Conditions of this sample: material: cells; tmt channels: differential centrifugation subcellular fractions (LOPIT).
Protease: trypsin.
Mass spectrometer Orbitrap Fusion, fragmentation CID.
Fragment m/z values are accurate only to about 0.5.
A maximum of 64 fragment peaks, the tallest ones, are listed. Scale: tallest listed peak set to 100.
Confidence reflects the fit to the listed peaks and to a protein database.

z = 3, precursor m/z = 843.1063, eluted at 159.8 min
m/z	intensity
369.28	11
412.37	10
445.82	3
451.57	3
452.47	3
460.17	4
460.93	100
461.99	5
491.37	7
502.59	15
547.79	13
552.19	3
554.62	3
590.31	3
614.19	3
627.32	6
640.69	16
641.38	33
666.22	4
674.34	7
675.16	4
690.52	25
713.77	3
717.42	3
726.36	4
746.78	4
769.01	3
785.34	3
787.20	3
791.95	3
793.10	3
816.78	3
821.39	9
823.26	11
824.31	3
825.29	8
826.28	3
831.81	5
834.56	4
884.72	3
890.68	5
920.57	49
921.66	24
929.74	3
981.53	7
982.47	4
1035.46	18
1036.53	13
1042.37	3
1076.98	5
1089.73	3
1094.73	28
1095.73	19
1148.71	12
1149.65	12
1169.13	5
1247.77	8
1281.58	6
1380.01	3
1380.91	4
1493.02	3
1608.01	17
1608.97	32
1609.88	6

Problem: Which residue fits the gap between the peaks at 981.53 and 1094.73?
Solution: The gap equals 113.20 and corresponds to leucine or isoleucine (L/I), which has a residue mass of 113.08.

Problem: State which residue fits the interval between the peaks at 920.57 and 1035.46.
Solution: A residue mass of 115.03, that of aspartate (D), matches the observed gap of 114.89.

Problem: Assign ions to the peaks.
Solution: 369.28: y3 +HGR, 726.36: y6 +LED, 823.26: y7 +P, 412.37: y7++, 920.57: y8 +P, 460.93: y8++, 1035.46: y9 +D, 1247.77: y11 +VI, 717.42: y12++ +W, 821.39: b5, 981.53: b6 +C[Carbamidomethyl], 1094.73: b7 +L, 547.79: b7++, 1380.01: b9 +WV, 690.52: b9++, 1493.02: b10 +I, 1608.01: b11 +D, 1148.71: y10 or b17++, 824.31: y7 isotope, 921.66: y8 isotope, 982.47: b6 isotope, 1036.53: y9 isotope, 1095.73: b7 isotope

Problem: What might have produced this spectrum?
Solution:
* [TMT6plex]-YPALFC[Carbamidomethyl]LWVIDPPLEDHGR (confidence 0.99)

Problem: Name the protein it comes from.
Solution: Uncharacterized protein (PAPYR_8391, A0ABQ8UEX9), residues 344 to 362.

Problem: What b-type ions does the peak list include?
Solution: b5, b6, b7, b9, b10 and b11.

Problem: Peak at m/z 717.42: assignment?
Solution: The ion at m/z 717.42 is y12++, corresponding to the last 12 residues (WVIDPPLEDHGR), charge 2+.